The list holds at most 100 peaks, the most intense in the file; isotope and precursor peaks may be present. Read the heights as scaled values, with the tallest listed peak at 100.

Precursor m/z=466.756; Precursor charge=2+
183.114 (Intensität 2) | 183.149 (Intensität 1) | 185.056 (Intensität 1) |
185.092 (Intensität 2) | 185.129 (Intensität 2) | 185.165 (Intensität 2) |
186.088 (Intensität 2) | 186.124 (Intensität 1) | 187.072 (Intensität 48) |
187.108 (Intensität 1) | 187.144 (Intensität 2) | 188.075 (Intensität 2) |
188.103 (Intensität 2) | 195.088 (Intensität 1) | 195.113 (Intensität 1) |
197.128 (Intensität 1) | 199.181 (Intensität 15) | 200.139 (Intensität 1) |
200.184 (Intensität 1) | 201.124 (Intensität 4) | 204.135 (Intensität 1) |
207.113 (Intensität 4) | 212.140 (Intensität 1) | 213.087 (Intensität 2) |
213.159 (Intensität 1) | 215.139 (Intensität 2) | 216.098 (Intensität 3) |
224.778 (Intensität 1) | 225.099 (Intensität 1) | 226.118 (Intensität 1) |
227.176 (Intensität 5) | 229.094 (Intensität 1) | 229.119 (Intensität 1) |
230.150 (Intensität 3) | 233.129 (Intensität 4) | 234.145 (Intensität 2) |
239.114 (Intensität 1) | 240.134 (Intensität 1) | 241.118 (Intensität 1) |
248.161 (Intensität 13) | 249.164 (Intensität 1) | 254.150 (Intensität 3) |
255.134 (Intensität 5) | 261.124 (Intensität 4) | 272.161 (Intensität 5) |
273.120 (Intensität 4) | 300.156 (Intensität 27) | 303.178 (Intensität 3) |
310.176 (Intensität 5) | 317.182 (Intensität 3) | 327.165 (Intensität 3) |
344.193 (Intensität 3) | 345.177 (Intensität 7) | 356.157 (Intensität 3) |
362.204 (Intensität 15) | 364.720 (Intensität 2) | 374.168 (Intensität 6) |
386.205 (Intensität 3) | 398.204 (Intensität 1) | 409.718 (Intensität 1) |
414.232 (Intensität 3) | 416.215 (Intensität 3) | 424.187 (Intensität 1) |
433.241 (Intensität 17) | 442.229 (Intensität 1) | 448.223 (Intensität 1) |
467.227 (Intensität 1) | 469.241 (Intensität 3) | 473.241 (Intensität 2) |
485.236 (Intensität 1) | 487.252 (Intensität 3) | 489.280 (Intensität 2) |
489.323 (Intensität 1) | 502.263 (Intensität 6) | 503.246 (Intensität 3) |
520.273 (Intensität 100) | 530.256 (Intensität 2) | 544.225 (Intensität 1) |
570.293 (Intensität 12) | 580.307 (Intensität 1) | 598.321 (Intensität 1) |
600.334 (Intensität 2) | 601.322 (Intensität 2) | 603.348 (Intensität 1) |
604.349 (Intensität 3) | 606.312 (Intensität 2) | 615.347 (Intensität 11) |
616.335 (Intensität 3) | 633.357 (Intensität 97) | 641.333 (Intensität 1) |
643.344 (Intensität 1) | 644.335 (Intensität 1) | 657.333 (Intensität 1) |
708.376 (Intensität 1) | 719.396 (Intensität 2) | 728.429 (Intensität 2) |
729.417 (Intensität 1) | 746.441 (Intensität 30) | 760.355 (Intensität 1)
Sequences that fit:
1. DALLSANTK [0.99]
Chemical formula: C39H69N11O15; Backbone bonds with an ion: 6 of 8; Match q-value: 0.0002; Source protein: Down-regulator of invasive growth 1 (DIG1, Q03063); Protein positions: 326-334; Organism: Saccharomyces cerevisiae; Observed mass: 931.497 Da; Order not shown by the fragments: D1-A2, T8-K9
Explained peaks:
| m/z | ion |
|---|---|
| 183.114 | internal LS-18 |
| 185.129 | internal AL |
| 186.088 | internal AN |
| 187.072 | b2 |
| 188.075 | b2 isotope |
| 188.103 | internal NT-28 |
| 199.181 | internal LL-28 |
| 200.184 | internal LL-28 isotope |
| 201.124 | internal LS |
| 216.098 | internal NT |
| 227.176 | internal LL |
| 230.150 | y2-18 |
| 248.161 | y2 |
| 249.164 | y2 isotope |
| 272.161 | a3 |
| 273.120 | internal SAN |
| 300.156 | b3 |
| 317.182 | y6^2+ |
| 344.193 | y3-18 |
| 345.177 | y3-17 |
| 362.204 | y3 |
| 364.720 | y7-18^2+ |
| 374.168 | internal SANT |
| 386.205 | internal LSAN |
| 416.215 | y4-17 |
| 433.241 | y4 |
| 502.263 | y5-18 |
| 503.246 | y5-17 |
| 520.273 | y5 |
| 615.347 | y6-18 |
| 616.335 | y6-17 |
| 633.357 | y6 |
| 728.429 | y7-18 |
| 729.417 | y7-17 |
| 746.441 | y7 |

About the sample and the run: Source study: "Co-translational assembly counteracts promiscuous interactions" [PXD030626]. Sample organism: Saccharomyces cerevisiae. The sample: material: affinity pull-down eluate. Enzyme used for proteolysis: trypsin. Instrument = Orbitrap Fusion Lumos. Where isotope peaks gave a fragment's charge, it was converted to its singly charged m/z.